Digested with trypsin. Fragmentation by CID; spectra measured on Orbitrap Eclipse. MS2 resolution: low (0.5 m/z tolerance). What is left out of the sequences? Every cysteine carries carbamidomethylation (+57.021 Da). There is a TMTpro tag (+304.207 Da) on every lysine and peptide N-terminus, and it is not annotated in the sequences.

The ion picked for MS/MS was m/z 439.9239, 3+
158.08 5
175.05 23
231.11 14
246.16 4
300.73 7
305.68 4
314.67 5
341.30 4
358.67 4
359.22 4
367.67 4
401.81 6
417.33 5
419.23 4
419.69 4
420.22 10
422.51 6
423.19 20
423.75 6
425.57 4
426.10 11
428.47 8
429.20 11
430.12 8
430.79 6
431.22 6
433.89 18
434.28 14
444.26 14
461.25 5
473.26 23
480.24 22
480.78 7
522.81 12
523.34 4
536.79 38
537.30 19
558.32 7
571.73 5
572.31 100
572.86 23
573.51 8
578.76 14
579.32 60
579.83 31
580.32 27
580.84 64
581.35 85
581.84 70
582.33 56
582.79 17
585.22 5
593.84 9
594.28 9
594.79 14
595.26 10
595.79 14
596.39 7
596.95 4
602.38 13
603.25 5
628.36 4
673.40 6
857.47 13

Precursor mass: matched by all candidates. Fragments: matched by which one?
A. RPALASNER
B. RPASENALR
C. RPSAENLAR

Answer: C
b and y ions matched to peaks: 7 for A, 13 for B and 16 for C.

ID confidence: 99%
Peak identities:
- 175.05: y1
- 246.16: y2
- 359.22: y3
- 473.26: y4
- 602.38: y5
- 673.40: y6
- 857.47: y8
- 429.20: y8++
- 461.25: b1
- 231.11: b1++
- 558.32: b2
- 423.19: b5++
- 480.24: b6++
- 536.79: b7++
- 572.31: b8++
- 158.08: y1-NH3
- 341.30: y3-H2O
- 628.36: b3-NH3
- 433.89: p-H2O+++
- 603.25: y5 isotope